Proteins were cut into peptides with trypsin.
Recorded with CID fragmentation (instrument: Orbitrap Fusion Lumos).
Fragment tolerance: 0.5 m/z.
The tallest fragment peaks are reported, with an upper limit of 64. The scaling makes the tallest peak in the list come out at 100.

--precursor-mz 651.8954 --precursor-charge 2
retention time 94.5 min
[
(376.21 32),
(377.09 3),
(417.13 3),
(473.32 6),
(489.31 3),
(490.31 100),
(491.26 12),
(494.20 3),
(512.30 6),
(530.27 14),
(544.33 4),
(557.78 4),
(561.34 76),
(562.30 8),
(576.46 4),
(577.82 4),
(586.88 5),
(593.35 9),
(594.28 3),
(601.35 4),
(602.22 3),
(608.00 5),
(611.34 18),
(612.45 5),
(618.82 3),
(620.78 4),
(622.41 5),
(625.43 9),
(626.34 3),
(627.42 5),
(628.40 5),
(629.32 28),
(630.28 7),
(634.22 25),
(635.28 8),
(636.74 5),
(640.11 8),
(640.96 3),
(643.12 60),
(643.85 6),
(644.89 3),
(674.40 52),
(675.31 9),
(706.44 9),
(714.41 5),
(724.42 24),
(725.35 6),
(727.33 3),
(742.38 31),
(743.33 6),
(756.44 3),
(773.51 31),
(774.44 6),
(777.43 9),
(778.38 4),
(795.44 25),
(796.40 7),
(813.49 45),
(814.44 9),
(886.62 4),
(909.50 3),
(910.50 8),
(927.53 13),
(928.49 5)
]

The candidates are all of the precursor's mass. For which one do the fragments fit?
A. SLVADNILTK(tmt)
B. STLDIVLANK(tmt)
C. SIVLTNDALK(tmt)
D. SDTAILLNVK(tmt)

STLDIVLANK(tmt), option B. Compare the matched b and y ions: 3 for A, 14 for B, 8 for C and 6 for D.

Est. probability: 0.99
Explained peaks: 376.21 is y1+ | 490.31 is y2+ | 561.34 is y3+ | 674.40 is y4+ | 773.51 is y5+ | 886.62 is y6+ | 417.13 is b4+ | 530.27 is b5+ | 629.32 is b6+ | 742.38 is b7+ | 813.49 is b8+ | 927.53 is b9+ | 473.32 is y2-NH3+ | 544.33 is y3-NH3+ | 756.44 is y5-NH3+ | 512.30 is b5-H2O+ | 611.34 is b6-H2O+ | 724.42 is b7-H2O+ | 795.44 is b8-H2O+ | 909.50 is b9-H2O+ | 910.50 is b9-NH3+ | 601.35 is a6+ | 714.41 is a7+ | 643.12 is precursor-H2O++ | 377.09 is y1+ isotope | 491.26 is y2+ isotope | 562.30 is y3+ isotope | 612.45 is b6-H2O+ isotope | 630.28 is b6+ isotope | 675.31 is y4+ isotope | 725.35 is b7-H2O+ isotope | 743.33 is b7+ isotope | 774.44 is y5+ isotope | 796.40 is b8-H2O+ isotope | 814.44 is b8+ isotope | 928.49 is b9+ isotope